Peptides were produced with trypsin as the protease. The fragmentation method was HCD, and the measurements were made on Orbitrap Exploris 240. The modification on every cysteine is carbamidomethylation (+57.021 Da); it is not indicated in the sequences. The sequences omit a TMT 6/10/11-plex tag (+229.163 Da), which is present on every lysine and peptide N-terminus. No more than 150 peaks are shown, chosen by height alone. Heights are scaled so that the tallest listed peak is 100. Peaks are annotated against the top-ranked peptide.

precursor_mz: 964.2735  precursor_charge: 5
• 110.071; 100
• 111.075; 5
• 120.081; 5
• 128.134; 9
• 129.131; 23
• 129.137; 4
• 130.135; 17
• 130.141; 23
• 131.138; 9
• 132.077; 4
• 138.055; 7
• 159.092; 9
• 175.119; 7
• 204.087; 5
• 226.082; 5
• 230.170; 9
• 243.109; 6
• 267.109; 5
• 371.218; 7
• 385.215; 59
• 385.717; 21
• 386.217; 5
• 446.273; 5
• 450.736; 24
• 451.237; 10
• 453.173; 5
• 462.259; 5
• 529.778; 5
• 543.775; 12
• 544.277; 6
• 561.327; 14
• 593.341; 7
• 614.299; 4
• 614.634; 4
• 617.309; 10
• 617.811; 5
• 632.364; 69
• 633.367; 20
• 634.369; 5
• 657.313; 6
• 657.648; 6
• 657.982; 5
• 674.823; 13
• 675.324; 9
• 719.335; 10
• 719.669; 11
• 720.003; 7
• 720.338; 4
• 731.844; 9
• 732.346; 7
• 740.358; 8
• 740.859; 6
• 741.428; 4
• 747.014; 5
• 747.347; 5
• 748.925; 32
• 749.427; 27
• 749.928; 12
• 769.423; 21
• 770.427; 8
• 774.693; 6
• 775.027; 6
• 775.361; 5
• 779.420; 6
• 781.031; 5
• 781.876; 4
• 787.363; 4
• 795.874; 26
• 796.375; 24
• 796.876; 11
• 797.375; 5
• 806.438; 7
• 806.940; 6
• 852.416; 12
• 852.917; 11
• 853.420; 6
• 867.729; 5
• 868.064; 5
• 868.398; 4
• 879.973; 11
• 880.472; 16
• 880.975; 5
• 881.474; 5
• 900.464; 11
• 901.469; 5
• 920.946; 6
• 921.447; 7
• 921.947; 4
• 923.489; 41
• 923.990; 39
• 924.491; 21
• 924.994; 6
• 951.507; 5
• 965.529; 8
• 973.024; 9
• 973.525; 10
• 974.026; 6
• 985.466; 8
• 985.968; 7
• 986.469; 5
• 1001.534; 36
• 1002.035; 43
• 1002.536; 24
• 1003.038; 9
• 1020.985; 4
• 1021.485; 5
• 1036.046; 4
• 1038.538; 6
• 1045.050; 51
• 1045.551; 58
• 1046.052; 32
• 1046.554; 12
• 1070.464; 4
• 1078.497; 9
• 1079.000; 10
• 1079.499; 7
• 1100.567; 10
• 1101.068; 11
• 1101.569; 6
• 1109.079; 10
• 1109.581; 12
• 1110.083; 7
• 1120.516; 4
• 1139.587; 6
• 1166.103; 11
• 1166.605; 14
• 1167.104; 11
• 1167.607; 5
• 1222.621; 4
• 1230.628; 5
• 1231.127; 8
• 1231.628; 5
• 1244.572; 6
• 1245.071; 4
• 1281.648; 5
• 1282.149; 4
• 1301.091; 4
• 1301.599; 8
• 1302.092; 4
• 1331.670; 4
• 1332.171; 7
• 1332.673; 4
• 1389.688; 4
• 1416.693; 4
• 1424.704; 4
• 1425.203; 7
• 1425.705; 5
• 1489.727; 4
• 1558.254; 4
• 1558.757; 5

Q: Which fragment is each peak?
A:
- 175.12: y1
- 446.27: y4
- 593.34: y5
- 779.42: y6
- 880.47: y7
- 951.51: y8
- 1038.54: y9
- 1139.59: y10
- 748.93: y11^2
- 806.44: y12^2
- 879.97: y13^2
- 923.49: y14^2
- 973.02: y15^2
- 1001.53: y16^2
- 1045.05: y17^2
- 1109.08: y18^2
- 1166.10: y19^2
- 1230.63: y20^2
- 1331.67: y22^2
- 1424.70: y24^2
- 462.26: b2
- 561.33: b3
- 632.36: b4
- 769.42: b5
- 385.22: b5^2
- 900.46: b6
- 450.74: b6^2
- 543.78: b7^2
- 617.31: b8^2
- 674.82: b9^2
- 731.84: b10^2
- 795.87: b11^2
- 852.42: b12^2
- 920.95: b13^2
- 614.30: b13^3
- 985.47: b14^2
- 657.31: b14^3
- 1020.99: b15^2
- 1078.50: b16^2
- 719.34: b16^3
- 1301.09: b20^2
- 867.73: b20^3
- 1036.05: y17-H2O^2
- 1100.57: y18-NH3^2
- 787.36: b11-NH3^2
- 741.43: a5
- 243.11: int. NQ
- 267.11: int. HE
- 453.17: int. HEAD
- 110.07: Imm-H
- 120.08: Imm-F
- 159.09: Imm-W
- 230.17: whole tag
- 128.13: reporter ion
- 129.13: reporter ion
- 129.14: reporter ion
- 130.14: reporter ion
- 130.14: reporter ion
- 131.14: reporter ion
- 111.08: Imm-H+i
- 385.72: b5^2+i
- 386.22: b5^2+2i
- 451.24: b6^2+i
- 544.28: b7^2+i
- 614.63: b13^3+i
- 617.81: b8^2+i
- 633.37: b4+i
- 634.37: b4+2i
- 657.65: b14^3+i
- 657.98: b14^3+2i
- 675.32: b9^2+i
- 719.67: b16^3+i
- 720.00: b16^3+2i
- 720.34: b16^3+3i
- 732.35: b10^2+i
- 749.43: y11^2+i
- 749.93: y11^2+2i
- 770.43: b5+i
- 796.38: b11^2+i
- 796.88: b11^2+2i
- 797.38: b11^2+3i
- 806.94: y12^2+i
- 852.92: b12^2+i
- 853.42: b12^2+2i
- 868.06: b20^3+i
- 868.40: b20^3+2i
- 881.47: y7+i
- 901.47: b6+i
- 921.45: b13^2+i
- 921.95: b13^2+2i
- 923.99: y14^2+i
- 924.49: y14^2+2i
- 924.99: y14^2+3i
- 973.53: y15^2+i
- 974.03: y15^2+2i
- 985.97: b14^2+i
- 986.47: b14^2+2i
- 1002.04: y16^2+i
- 1002.54: y16^2+2i
- 1003.04: y16^2+3i
- 1021.49: b15^2+i
- 1045.55: y17^2+i
- 1046.05: y17^2+2i
- 1046.55: y17^2+3i
- 1079.00: b16^2+i
- 1079.50: b16^2+2i
- 1101.07: y18-NH3^2+i
- 1101.57: y18-NH3^2+2i
- 1109.58: y18^2+i
- 1110.08: y18^2+2i
- 1166.61: y19^2+i
- 1167.10: y19^2+2i
- 1167.61: y19^2+3i
- 1231.13: y20^2+i
- 1231.63: y20^2+2i
- 1301.60: b20^2+i
- 1302.09: b20^2+2i
- 1332.17: y22^2+i
- 1332.67: y22^2+2i
- 1425.20: y24^2+i
- 1425.71: y24^2+2i

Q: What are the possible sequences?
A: {"MTVAHMWFDNQIHEADTTENQSGVSFDKTSATWFALSR": "secure, 99%"}

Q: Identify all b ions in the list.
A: b2, b3, b4, b5, b6, b7, b8, b9, b10, b11, b12, b13, b14, b15, b16 and b20.

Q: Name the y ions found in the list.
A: y1, y4, y5, y6, y7, y8, y9, y10, y11, y12, y13, y14, y15, y16, y17, y18, y19, y20, y22 and y24.

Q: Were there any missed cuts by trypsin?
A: The chain stayed uncut after K28, which makes 1.